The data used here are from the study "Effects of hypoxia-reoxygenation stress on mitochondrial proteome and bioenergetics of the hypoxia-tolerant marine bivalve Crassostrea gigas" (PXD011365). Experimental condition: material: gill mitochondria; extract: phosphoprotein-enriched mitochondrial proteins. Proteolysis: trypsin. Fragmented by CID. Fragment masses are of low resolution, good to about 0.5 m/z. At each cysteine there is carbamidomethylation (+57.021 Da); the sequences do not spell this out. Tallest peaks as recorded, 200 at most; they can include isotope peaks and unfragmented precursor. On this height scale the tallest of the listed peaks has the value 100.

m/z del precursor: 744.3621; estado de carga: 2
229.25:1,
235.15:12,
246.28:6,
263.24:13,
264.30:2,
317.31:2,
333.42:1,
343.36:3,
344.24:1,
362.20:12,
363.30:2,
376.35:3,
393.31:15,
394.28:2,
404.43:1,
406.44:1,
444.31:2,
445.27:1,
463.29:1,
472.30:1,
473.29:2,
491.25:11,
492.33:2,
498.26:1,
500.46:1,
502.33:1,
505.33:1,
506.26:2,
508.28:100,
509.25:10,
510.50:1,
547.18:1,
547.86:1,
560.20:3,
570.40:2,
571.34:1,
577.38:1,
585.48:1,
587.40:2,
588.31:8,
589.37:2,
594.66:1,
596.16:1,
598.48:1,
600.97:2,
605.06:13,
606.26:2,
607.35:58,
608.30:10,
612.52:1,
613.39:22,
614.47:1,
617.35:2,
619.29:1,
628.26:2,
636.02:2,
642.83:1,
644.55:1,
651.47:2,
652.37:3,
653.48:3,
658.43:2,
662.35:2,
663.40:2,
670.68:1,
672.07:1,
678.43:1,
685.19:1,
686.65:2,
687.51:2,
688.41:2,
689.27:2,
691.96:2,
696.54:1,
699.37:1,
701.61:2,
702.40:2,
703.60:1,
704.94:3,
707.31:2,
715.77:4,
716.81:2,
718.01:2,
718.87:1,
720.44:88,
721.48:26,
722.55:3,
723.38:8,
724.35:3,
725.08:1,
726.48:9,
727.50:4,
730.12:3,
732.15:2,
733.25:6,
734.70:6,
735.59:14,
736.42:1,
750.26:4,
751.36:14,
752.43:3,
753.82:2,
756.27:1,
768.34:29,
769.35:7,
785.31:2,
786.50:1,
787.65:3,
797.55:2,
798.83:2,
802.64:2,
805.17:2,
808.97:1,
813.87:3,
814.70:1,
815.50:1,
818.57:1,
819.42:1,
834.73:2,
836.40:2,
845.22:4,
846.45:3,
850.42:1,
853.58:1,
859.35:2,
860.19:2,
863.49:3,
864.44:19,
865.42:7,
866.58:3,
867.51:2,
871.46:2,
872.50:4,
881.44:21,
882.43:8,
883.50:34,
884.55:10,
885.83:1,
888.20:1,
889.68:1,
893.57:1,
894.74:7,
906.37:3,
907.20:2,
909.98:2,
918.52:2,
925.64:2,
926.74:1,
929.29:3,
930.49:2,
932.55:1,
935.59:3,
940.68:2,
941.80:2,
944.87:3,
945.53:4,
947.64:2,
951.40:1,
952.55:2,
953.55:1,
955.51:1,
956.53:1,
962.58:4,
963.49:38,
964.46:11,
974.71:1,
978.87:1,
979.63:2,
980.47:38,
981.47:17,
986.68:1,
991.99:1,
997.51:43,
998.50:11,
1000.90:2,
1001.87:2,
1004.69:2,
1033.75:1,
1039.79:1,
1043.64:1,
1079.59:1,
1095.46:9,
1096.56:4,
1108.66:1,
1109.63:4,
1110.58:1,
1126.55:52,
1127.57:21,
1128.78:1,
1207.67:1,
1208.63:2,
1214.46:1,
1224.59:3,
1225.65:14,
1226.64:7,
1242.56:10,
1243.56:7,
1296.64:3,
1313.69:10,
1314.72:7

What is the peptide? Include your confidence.
DFVENYLVDFAR (very strong, 99%)

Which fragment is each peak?
a2 at 235.15 | y2 at 246.28 | b2 at 263.24 | b3 at 362.20 | b3 M+1 at 363.30 | y3 at 393.31 | y3 M+1 at 394.28 | b4 at 491.25 | b4 M+1 at 492.33 | y4 at 508.28 | y4 M+1 at 509.25 | b5-NH3 at 588.31 | y5 at 607.35 | y5 M+1 at 608.30 | y10++ at 613.39 | y6 at 720.44 | y6 M+1 at 721.48 | precursor-H2O++ at 735.59 | b6-H2O at 750.26 | b6-NH3 at 751.36 | b6-NH3 M+1 at 752.43 | b6 at 768.34 | b6 M+1 at 769.35 | b7-H2O at 863.49 | b7-NH3 at 864.44 | b7 at 881.44 | b7 M+1 at 882.43 | y7 at 883.50 | y7 M+1 at 884.55 | a8 at 952.55 | b8-H2O at 962.58 | b8-NH3 at 963.49 | b8-NH3 M+1 at 964.46 | b8 at 980.47 | b8 M+1 at 981.47 | y8 at 997.51 | y8 M+1 at 998.50 | b9 at 1095.46 | b9 M+1 at 1096.56 | y9-NH3 at 1109.63 | y9-NH3 M+1 at 1110.58 | y9 at 1126.55 | y9 M+1 at 1127.57 | b10-H2O at 1224.59 | y10 at 1225.65 | y10 M+1 at 1226.64 | b10 at 1242.56 | b10 M+1 at 1243.56 | b11-NH3 at 1296.64 | b11 at 1313.69 | b11 M+1 at 1314.72